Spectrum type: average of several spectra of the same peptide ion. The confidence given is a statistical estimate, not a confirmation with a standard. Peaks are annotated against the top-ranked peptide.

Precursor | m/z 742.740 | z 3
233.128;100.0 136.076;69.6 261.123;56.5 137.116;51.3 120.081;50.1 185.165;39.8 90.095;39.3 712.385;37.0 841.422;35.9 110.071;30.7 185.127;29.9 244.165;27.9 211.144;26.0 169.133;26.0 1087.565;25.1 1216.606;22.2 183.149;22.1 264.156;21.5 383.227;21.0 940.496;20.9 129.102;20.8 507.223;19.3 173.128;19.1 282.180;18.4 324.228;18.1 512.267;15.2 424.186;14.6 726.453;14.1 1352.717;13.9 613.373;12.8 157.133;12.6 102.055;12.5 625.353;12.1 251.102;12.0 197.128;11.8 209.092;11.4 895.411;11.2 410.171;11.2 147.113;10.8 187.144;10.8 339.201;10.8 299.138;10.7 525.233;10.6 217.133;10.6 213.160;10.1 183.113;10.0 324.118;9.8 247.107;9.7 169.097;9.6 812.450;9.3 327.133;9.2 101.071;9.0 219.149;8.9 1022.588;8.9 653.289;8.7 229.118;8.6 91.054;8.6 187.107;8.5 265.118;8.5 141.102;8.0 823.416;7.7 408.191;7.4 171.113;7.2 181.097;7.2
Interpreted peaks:
185.127 b2 +LA
383.227 y3-H2O
512.267 y4-H2O
625.353 y5-H2O
712.385 y6-H2O
841.422 y7-H2O
940.496 y8-H2O
1087.565 y9-H2O
1216.606 y10-H2O
157.133 a2
102.055 Imm-E
120.081 Imm-F
136.076 Imm-Y
Leading candidate: LAP(+28.03)YYTVK(+28.03)EFVESLETPR(+28.03) [0.60]; or another sequence or form [0.40]

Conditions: This one is from Escherichia coli. Precursor fragmentation: HCD.